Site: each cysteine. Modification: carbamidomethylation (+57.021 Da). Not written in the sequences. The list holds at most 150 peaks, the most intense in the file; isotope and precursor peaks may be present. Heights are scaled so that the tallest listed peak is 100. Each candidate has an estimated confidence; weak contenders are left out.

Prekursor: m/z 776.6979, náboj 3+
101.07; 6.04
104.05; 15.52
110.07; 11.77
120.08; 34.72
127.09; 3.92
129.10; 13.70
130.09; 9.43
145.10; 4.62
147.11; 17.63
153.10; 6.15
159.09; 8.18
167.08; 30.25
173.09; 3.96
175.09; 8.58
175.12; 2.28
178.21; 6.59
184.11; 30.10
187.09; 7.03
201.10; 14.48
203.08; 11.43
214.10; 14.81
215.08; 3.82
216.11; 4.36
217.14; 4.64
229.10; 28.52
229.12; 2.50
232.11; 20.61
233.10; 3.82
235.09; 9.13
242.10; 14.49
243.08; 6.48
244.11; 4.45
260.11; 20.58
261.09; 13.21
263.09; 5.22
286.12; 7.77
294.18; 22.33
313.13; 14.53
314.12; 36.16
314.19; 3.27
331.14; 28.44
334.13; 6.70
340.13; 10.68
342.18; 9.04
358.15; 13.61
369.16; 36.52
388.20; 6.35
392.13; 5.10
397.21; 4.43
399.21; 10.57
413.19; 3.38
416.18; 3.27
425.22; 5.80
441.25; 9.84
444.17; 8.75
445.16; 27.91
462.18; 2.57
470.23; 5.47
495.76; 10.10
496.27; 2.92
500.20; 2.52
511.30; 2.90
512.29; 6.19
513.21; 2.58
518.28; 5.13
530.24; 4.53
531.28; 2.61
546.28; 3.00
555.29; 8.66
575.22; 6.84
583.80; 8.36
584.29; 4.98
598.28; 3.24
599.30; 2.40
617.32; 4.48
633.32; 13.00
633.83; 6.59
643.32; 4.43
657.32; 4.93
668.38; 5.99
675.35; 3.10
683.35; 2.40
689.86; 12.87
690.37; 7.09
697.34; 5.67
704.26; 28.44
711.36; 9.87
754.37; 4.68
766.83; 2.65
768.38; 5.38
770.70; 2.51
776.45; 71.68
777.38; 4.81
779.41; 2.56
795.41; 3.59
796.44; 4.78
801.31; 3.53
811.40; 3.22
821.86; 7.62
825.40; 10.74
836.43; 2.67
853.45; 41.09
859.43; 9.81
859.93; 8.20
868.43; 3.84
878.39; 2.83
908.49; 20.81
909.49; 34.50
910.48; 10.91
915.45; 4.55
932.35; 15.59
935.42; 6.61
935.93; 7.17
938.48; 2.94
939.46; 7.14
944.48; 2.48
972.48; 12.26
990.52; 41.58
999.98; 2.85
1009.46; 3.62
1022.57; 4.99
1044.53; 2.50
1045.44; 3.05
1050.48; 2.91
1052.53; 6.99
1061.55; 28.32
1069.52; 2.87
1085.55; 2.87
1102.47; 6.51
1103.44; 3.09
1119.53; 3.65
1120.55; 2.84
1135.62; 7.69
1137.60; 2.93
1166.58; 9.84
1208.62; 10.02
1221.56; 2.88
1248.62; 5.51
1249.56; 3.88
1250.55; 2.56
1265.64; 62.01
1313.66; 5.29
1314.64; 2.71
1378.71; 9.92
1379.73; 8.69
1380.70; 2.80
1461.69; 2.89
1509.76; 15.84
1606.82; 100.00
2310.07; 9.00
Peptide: QMAMMEPMIGFAHGQINFFK (0.99)
PTMs: none | Error: -0.2 ppm | Matched intensity: 60% | Bond coverage: 18 of 19 | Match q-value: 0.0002 | Neutral mass: 2327.072 Da | Stretches of unproven order: Q1-M2
Labelled peaks: y1 = 147.11; y2 = 294.18; y3 = 441.25; y4 = 555.29; y5 = 668.38; y6 = 796.44; y7 = 853.45; y8 = 990.52; y8(2+) = 495.76; y9 = 1061.55; y9(2+) = 531.28; y10 = 1208.62; y11 = 1265.64; y11(2+) = 633.32; y12 = 1378.71; y12(2+) = 689.86; y13 = 1509.76; y14 = 1606.82; y15(2+) = 868.43; b2 = 260.11; b3 = 331.14; b4 = 462.18; b14(2+) = 766.83; y1-H2O = 129.10; y1-NH3 = 130.09; y6-NH3 = 779.41; y7-NH3 = 836.43; y9-NH3 = 1044.53; y11-NH3 = 1248.62; y14-NH3(2+) = 795.41; y15-H2O(2+) = 859.43; b2-H2O = 242.10; b2-NH3 = 243.08; b3-H2O = 313.13; b3-NH3 = 314.12; b4-H2O = 444.17; b4-NH3 = 445.16; b5-H2O = 575.22; b6-H2O = 704.26; b7-H2O = 801.31; b8-H2O = 932.35; b9-H2O = 1045.44; b10-NH3 = 1103.44; b15-H2O(2+) = 821.86; b16-H2O(2+) = 878.39; b17-H2O(2+) = 935.42; a1 = 101.07; a2 = 232.11; MA-CO internal = 175.09; PM-CO internal = 201.10; MA internal = 203.08; PM internal = 229.10; ME-CO internal = 233.10; MM-CO internal = 235.09; ME internal = 261.09; MM internal = 263.09; MAM internal = 334.13; PMI internal = 342.18; MME internal = 392.13; PMIG internal = 399.21; GFAH internal = 413.19; Imm-M = 104.05; Imm-H = 110.07; Imm-F = 120.08; y12(2+) isotope = 690.37; y15-H2O(2+) isotope = 859.93

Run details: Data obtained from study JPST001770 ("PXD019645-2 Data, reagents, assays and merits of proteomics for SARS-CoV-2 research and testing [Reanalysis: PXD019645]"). Enzyme: trypsin. Run on Orbitrap Fusion Lumos.